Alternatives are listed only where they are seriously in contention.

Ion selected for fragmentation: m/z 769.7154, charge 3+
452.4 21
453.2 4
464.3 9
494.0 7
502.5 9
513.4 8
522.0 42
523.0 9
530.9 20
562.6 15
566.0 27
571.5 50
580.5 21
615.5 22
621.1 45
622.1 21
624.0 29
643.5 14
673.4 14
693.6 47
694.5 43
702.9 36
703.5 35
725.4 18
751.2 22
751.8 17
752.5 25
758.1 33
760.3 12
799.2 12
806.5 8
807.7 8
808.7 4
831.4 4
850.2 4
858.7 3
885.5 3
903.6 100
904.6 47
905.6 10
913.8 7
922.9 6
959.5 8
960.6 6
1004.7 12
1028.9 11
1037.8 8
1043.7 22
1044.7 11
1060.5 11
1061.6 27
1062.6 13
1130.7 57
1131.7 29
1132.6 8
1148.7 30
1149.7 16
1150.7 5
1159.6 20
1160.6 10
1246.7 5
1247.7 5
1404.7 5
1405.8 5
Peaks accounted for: 452.4 (y8++) | 464.3 (y4) | 530.9 (b10++) | 566.0 (y11-H2O++) | 571.5 (b11-H2O++) | 580.5 (b11++) | 624.0 (b12++) | 643.5 (b13-H2O++) | 702.9 (b14++) | 751.8 (b15++) | 806.5 (y7) | 831.4 (b8) | 858.7 (b17++) | 885.5 (y8-H2O) | 903.6 (y8) | 904.6 (y8 isotope) | 913.8 (b18-H2O++) | 959.5 (b9) | 960.6 (b9 isotope) | 1004.7 (y9) | 1037.8 (b20++) | 1043.7 (y10-H2O) | 1060.5 (b10) | 1061.6 (y10) | 1062.6 (y10 isotope) | 1148.7 (y11) | 1149.7 (y11 isotope) | 1159.6 (b11) | 1160.6 (b11 isotope) | 1246.7 (b12) | 1404.7 (b14) | 1405.8 (b14 isotope)
Match: N(+0.98)GTLDKNSQTVSGTPITQTESK
ID confidence: highly likely, 85%
Formula: C94H159N27O40
Theoretical neutral mass: 2306.1238 Da
Explained intensity: 51%
Backbone bonds with an ion: 11 of 21
Source protein: Transcription regulatory protein SNF2 (SNF2, P22082)
Location: 370-391
Taxon: Saccharomyces cerevisiae
Observed mass: 2306.124 Da

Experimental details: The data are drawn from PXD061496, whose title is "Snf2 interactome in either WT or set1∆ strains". Source organism: Saccharomyces cerevisiae. Sample conditions: material: Snf2-GFP affinity purification; extract: GFP nanobody pull-down, in-gel trypsin digest. Protein digestion was performed with trypsin. The measurements were made on Orbitrap Fusion. The fragment scans are low resolution (about ±0.5 m/z).